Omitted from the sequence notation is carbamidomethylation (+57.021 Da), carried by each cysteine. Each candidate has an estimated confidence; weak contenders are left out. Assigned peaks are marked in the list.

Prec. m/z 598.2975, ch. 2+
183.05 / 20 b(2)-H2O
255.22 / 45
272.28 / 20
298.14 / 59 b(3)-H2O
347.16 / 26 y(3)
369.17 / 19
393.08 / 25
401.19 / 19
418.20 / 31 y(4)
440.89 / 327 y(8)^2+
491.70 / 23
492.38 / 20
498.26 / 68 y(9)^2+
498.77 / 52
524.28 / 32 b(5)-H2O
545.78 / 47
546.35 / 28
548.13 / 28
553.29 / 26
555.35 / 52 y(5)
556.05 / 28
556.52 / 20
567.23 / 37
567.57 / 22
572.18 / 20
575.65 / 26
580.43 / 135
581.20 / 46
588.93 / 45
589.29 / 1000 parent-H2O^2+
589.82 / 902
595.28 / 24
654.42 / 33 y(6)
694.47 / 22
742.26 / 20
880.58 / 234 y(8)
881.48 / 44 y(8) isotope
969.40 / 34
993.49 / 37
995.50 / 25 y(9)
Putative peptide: EADPEVHASLK (secure)
Molecular formula: C51H82N14O19 | Calculated mass: 1194.5881 Da | Mass error: -6.4 ppm | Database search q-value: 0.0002 | Residues whose order the peaks leave open: E1-A2, P4-E5, S9-K11

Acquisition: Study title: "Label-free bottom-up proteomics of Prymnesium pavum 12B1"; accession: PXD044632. Material from Prymnesium parvum was analysed. Conditions of this sample: strain: 12B1; material: lyophilized cell pellet; extract: tryptic peptides (urea/SDS lysate). The digestion used trypsin. Spectra from Orbitrap Fusion, fragmentation method CID. Expect fragment mass errors of up to 0.5 m/z.